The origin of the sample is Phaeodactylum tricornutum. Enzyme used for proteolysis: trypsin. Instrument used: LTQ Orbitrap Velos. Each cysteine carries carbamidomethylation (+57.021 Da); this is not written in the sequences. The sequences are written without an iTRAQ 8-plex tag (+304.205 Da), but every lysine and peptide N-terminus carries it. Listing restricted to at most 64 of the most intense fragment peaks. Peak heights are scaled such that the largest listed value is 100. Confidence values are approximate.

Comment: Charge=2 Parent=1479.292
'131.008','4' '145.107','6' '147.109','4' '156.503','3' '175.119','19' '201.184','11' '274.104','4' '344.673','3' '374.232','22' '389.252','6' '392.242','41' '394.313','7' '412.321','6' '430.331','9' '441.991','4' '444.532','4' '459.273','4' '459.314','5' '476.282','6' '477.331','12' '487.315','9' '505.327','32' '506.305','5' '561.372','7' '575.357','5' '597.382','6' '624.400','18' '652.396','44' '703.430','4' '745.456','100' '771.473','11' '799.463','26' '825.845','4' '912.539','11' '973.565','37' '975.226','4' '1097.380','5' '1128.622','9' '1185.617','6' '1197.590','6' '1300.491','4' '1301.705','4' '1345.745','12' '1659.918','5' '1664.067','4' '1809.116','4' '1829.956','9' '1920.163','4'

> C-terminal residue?
The residue is arginine (R).

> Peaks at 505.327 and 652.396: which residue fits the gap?
Spacing 147.069 -> phenylalanine (F), residue mass 147.068.

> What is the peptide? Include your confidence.
SLFFLTDGLANEGISDLDGLVSLTR
How sure: 0.99
Next best: none found

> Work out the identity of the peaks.
745.456 (y7); 652.396 (b3); 392.242 (b1); 973.565 (y9); 505.327 (b2); 799.463 (b4); 175.119 (y1); 624.400 (a3); 477.331 (a2); 771.473 (a4); 912.539 (b5); 1829.956 (y18); 1128.622 (b7); 487.315 (b2-18); 389.252 (y3); 476.282 (y4); 274.104 (internal-TDG)

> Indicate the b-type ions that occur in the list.
b1, b2, b3, b4, b5 and b7.

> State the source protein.
VWFA domain-containing protein (PHATRDRAFT_54892, B7G6X2), residues 168 to 192.

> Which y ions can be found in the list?
y1, y3, y4, y7, y9 and y18.